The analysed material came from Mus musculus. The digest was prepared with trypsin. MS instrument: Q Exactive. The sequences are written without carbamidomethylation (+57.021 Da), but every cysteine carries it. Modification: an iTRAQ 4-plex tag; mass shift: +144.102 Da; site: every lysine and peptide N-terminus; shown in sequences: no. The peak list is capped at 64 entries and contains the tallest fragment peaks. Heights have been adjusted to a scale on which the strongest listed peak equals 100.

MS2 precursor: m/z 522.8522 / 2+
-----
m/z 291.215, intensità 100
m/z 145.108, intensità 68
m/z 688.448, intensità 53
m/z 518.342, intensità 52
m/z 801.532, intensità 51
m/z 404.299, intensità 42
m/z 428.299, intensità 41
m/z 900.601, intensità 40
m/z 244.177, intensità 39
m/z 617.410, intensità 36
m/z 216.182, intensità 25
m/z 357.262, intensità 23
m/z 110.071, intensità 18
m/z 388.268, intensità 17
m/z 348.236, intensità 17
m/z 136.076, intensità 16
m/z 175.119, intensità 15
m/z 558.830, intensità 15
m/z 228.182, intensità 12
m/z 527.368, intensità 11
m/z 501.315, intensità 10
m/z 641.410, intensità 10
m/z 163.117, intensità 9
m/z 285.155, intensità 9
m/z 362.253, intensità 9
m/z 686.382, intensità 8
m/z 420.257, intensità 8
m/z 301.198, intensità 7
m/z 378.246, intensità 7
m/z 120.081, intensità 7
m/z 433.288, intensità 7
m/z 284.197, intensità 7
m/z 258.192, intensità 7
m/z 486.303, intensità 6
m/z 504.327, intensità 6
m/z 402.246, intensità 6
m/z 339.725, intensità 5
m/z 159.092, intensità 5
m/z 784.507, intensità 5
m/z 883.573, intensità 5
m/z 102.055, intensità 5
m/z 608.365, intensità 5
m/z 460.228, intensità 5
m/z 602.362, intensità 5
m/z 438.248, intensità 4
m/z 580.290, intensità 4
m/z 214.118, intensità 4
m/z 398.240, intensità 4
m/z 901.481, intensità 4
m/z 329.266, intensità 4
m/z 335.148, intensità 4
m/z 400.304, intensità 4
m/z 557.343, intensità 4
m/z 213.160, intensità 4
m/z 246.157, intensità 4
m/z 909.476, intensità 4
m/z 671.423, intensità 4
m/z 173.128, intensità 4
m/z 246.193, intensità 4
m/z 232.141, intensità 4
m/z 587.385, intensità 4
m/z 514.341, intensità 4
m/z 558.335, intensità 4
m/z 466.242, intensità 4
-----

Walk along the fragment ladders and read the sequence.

Taking the precursor at m/z 522.8522 with its charge of 2+, we get a neutral mass of 1043.690 Da.

y series (read from the C-terminus; start 19.018, water plus a proton):
y1 291.215: +272.197 = K(+144.10)
y2 404.299: +113.084 = L/I
y3 518.342: +114.043 = N
y4 617.410: +99.068 = V
y5 688.448: +71.038 = A
y6 801.532: +113.084 = L/I
Beyond the last y ion, up to the whole peptide (MH+): 243.17 = V with the terminal +144.10

b series, reading in from the N-terminus, initial value a proton (1.007):
b1 244.177: +243.170 = V with the terminal +144.10
b2 357.262: +113.085 = L/I
b3 428.299: +71.037 = A
b4 527.368: +99.069 = V
b5 641.410: +114.042 = N
Mass difference, last b ion to MH+ minus H2O: 385.28 = a gap that may be K(+144.10) + L/I (this step gives no order)

Spectrum assigned to VIAVNLK (calc. 1043.695 Da). The masses do not tell L from I, so that choice is not read from the ladders.

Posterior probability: 99%
What each peak is: cleaved tag 145.108; internal-VN 214.118; a1 216.182; b1 244.177; internal-IAV 284.197; internal-AVN 285.155; y1 291.215; a2 329.266; b2 357.262; internal-IAVN 398.240; a3 400.304; y2 404.299; b3 428.299; y3-NH3 501.315; prec-NH3++ 514.341; y3 518.342; b4 527.368; y4 617.410; b5 641.410; y5-NH3 671.423; y5 688.448; y6-NH3 784.507; y6 801.532